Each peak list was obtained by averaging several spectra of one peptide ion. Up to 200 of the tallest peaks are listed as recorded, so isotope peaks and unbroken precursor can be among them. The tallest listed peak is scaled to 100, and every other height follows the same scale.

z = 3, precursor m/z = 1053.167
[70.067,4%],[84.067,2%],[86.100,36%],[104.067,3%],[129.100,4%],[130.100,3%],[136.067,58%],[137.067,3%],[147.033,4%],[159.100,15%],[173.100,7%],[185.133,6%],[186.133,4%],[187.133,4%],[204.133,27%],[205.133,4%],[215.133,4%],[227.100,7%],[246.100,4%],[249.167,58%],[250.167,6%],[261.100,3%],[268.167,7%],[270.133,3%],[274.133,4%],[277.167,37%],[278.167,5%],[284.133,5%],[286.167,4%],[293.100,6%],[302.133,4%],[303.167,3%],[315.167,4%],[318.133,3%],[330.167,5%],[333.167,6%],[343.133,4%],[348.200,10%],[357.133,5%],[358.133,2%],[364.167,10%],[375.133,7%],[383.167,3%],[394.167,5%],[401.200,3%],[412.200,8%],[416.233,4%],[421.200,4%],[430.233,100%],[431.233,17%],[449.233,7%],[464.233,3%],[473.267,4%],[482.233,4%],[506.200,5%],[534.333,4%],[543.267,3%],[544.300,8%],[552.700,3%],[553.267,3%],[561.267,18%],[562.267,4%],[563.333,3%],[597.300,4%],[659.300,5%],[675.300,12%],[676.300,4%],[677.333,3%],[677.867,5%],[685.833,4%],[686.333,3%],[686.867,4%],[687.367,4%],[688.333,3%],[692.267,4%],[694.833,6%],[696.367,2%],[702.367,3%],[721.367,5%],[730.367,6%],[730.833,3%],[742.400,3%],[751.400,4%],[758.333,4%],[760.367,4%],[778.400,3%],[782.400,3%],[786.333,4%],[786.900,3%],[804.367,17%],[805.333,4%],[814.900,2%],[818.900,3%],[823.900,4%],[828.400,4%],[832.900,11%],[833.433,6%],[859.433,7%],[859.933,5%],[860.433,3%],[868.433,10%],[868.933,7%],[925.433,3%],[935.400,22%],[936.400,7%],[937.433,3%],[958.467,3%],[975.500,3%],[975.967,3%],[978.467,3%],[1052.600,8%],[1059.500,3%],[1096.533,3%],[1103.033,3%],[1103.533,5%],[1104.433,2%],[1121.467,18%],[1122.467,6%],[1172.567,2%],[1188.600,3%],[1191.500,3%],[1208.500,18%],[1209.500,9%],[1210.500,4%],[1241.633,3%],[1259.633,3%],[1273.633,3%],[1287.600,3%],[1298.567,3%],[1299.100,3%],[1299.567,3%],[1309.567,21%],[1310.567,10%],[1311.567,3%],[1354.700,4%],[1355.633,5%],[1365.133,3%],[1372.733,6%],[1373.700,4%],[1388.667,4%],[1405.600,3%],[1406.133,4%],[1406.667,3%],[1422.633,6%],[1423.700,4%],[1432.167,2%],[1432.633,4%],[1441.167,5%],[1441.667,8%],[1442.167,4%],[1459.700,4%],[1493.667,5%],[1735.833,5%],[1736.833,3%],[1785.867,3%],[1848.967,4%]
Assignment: YLATLDTLSGHTVYEAITSWMENMPEGK
Match probability: 99%
Modifications: none
Molecular formula: C140H213N33O46S2
Bonds covered: 21 of 27
Protein match: Amino acid transporter heavy chain SLC3A1 (Slc3a1, Q64319)
Protein's organism: Rattus norvegicus
Order not fixed by the main ion series: Y1-L2, L8-H11, Y14-E15, G27-K28
Annotation:
ion	m/z
y4	430.233
a2	249.167
y2	204.133
y8	935.400
y11	1309.567
y5	561.267
y10	1208.500
y9	1121.467
y7	804.367
y4 M+1	431.233
y6	675.300
b15^2+	832.900
b3	348.200
y11 M+1	1310.567
b16^2+	868.433
y10 M+1	1209.500
y26^2+ M+1	1441.667
b5-H2O	544.300
internal PE	227.100
b4	449.233
b16-H2O^2+	859.433
y8 M+1	936.400
b16^2+ M+1	868.933
internal MEN	375.133
y3	333.167
y12	1422.633
y9 M+1	1122.467
b13	1372.733
a2 M+1	250.167
b13-H2O^2+	677.867
y13	1493.667
b24-H2O^2+	1355.633
y26^2+	1441.167
y7-NH3^2+	394.167
b20-H2O^2+ M+1	1103.533
b3-H2O	330.167
internal TSWM	506.200
b16	1735.833
b16-H2O^2+ M+1	859.933
y5 M+1	562.267
b13^2+	686.867
y1-H2O	129.100
y2 M+1	205.133
b15-H2O^2+	823.900
y6 M+1	676.300
imm. P	70.067
y26-NH3^2+	1432.633
y26^2+ M+2	1442.167
b17	1848.967
y10 M+2	1210.500
b13^2+ M+1	687.367
b7-H2O	760.367
y3-H2O	315.167
b13-H2O	1354.700
y7-H2O	786.333
y25^3+	937.433
b12	1273.633
internal ATLD	401.200
b16 M+1	1736.833
internal SGHT	383.167
b7	778.400
y23^2+	1298.567
b20-H2O^2+	1103.033
b18^2+	975.500
y25^2+	1405.600
y11 M+2	1311.567
b23^2+	1299.100
y5-H2O	543.267
b16-H2O^2+ M+2	860.433
b6	677.333
y10-NH3	1191.500
y9-NH3	1104.433
y26-H2O^2+	1432.167
b11	1172.567

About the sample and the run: The sample was prepared from Rattus norvegicus. Tandem mass spectra were obtained by CID.